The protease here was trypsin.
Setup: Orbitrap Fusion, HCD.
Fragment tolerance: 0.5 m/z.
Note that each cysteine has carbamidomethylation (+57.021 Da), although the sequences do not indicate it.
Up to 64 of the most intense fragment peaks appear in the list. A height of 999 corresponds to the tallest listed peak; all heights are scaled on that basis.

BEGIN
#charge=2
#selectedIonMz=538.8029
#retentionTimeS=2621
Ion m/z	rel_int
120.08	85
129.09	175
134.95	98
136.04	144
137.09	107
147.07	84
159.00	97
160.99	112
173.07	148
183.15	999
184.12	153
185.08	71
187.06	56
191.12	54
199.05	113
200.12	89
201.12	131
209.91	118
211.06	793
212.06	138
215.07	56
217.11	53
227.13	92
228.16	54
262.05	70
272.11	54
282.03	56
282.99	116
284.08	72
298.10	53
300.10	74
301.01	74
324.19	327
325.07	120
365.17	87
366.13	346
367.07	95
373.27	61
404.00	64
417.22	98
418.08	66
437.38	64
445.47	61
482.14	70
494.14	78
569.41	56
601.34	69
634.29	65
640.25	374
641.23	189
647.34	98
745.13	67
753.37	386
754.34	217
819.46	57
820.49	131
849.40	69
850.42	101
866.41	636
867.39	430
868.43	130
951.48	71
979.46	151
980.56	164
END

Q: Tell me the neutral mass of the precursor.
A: Evaluating 2 × (m/z − 1.00728) gives 1075.591 Da.

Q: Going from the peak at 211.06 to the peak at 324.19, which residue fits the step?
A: The gap comes to 113.13. The residue that fits is leucine or isoleucine (L/I), residue mass 113.08.

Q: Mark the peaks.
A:
ion	m/z
y(1) +K	147.07
y(2) +D	262.05
y(4) +GY	482.14
y(6) +TG	640.25
y(7) +L	753.37
y(8) +L	866.41
y(9) +L	979.46
b(2) +PL	211.06
b(3) +L	324.19
b(4) +L	437.38
y(1)-H2O	129.09
y(8)-NH3	849.40
b(7)-H2O	634.29
a(2)	183.15
imm Y	136.04
y(6) 13C	641.23
y(7) 13C	754.34
y(8) 13C	867.39

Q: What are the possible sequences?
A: PLLLTGGYDK
Confidence: firm

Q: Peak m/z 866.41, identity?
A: Identity of m/z 866.41: y(8) - the last 8 residues (LLTGGYDK), charge 1+.

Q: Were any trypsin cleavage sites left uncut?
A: Zero.

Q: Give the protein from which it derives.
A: U3 small nucleolar RNA-associated protein 18 (UTP18, P40362), residues 261 to 270.

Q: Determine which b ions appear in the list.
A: b2, b3 and b4.